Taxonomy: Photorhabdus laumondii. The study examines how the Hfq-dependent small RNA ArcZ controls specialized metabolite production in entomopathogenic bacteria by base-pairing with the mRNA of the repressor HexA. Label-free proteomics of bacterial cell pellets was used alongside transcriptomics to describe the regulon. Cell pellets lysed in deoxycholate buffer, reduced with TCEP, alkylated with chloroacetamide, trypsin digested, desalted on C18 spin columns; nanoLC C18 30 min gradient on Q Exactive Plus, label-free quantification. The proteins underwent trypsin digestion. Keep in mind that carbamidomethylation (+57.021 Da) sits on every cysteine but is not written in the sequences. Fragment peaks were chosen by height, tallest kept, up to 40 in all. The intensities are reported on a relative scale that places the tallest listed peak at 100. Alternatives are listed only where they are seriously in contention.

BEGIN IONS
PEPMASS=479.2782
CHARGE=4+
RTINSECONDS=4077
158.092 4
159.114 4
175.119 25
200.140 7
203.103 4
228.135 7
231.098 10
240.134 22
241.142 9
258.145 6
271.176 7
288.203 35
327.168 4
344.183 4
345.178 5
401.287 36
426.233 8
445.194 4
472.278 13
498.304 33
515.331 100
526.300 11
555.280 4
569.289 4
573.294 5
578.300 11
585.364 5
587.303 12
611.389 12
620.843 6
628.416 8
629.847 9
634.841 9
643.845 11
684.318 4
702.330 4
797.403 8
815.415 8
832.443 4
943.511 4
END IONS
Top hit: EKSVEELKTELLNLLR, 0.99
PTMs: none | Chemical formula: C84H148N22O28 | Theoretical neutral mass: 1913.0833 Da | Error: +0.2 ppm | Intensity explained: 91% | Cleavages seen: 12 of 15 | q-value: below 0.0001 | From protein: Large ribosomal subunit protein uL29 (rpmC, Q7MYF9)
Marked peaks: 175.119 = y1, 288.203 = y2, 401.287 = y3, 515.331 = y4, 628.416 = y5, 258.145 = b2, 345.178 = b3, 573.294 = b5, 702.330 = b6, 815.415 = b7, 943.511 = b8, 587.303 = b10^2, 643.845 = b11^2, 158.092 = y1-17, 271.176 = y2-17, 498.304 = y4-17, 611.389 = y5-17, 240.134 = b2-18, 327.168 = b3-18, 426.233 = b4-18, 555.280 = b5-18, 684.318 = b6-18, 797.403 = b7-18, 578.300 = b10-18^2, 634.841 = b11-18^2, 200.140 = int LN-28, 203.103 = int TE-28, 228.135 = int LN, 231.098 = int TE, 344.183 = int TEL, 445.194 = int SVEE, 472.278 = int ELKT, 241.142 = b2-18 isotope